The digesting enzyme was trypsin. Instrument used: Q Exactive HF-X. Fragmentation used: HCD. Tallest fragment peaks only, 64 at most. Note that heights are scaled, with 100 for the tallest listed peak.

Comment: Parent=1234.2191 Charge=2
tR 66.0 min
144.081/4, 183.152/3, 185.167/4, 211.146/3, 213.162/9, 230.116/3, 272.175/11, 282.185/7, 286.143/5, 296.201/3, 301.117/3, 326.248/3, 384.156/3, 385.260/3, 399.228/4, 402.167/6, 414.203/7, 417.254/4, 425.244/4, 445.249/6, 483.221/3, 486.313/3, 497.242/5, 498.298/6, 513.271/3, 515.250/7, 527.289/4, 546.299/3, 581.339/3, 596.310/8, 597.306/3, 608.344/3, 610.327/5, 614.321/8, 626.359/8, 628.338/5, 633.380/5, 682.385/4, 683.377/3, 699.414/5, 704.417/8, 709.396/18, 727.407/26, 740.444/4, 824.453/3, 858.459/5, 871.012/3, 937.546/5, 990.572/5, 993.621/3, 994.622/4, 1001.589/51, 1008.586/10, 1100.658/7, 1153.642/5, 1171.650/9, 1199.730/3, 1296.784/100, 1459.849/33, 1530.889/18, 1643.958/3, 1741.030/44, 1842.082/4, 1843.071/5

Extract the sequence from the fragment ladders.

Converting the precursor at m/z 1234.2191 (2+) to neutral mass gives 2466.424 Da.

y ladder, read from the C-terminal end, beginning with water plus a proton (19.018):
y2 272.175: +253.157 = possibly P + R (order not shown)
y3 385.260: +113.085 = L/I
y4 486.313: +101.053 = T
y5 633.380: +147.067 = F
y6 704.417: +71.037 = A
y? 1001.589: +297.172 = an open gap
y? 1100.658: +99.069 = V
y? 1199.730: +99.072 = V
y? 1296.784: +97.054 = P
y? 1459.849: +163.065 = Y
y? 1530.889: +71.040 = A
y? 1643.958: +113.069 = L/I
y? 1741.030: +97.072 = P
y? 1842.082: +101.052 = T
End of the y ladder to MH+: 625.35 = an open gap

We read the b series from the N-terminus, starting from a proton (1.007):
b2 213.162: +212.155 = possibly L/I + V (order not shown)
b3 326.248: +113.086 = L/I
b5 498.298: +172.050 = possibly D + G (order not shown)
b6 626.359: +128.061 = Q
b7 727.407: +101.048 = T
b9 937.546: +210.139 = possibly L/I + P (order not shown)
b10 1008.586: +71.040 = A
b11 1171.650: +163.064 = Y

The steps fix [212.155 Da]L[172.050 Da]QTPLAYPVV[297.172 Da]AFTL[253.157 Da], where a mass stands for residues that they leave open. L = Leu or Ile.

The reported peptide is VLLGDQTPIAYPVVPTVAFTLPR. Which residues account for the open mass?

212.155 = VL (calculated 212.152)
172.050 = GD (calculated 172.048)
297.172 = PTV (calculated 297.169)
253.157 = PR (calculated 253.154)
Whole peptide: calculated 2466.389 Da, measured 2466.424.

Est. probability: 99%
Peak annotations: 272.175 y2 | 385.260 y3 | 486.313 y4 | 633.380 y5 | 704.417 y6 | 1001.589 y9 | 1100.658 y10 | 1199.730 y11 | 1296.784 y12 | 1459.849 y13 | 1530.889 y14 | 1643.958 y15 | 1741.030 y16 | 871.012 y16(2+) | 1842.082 y17 | 213.162 b2 | 326.248 b3 | 498.298 b5 | 626.359 b6 | 727.407 b7 | 937.546 b9 | 1008.586 b10 | 1171.650 b11 | 608.344 b6-H2O | 709.396 b7-H2O | 990.572 b10-H2O | 1153.642 b11-H2O | 185.167 a2 | 699.414 a7 | 183.152 int. PI-CO | 211.146 int. PI | 230.116 int. QT | 282.185 int. PIA | 286.143 int. LGD | 296.201 int. PVV | 301.117 int. GDQ | 399.228 int. LLGD | 402.167 int. GDQT | 414.203 int. LGDQ | 445.249 int. PIAY | 1843.071 y17 M+1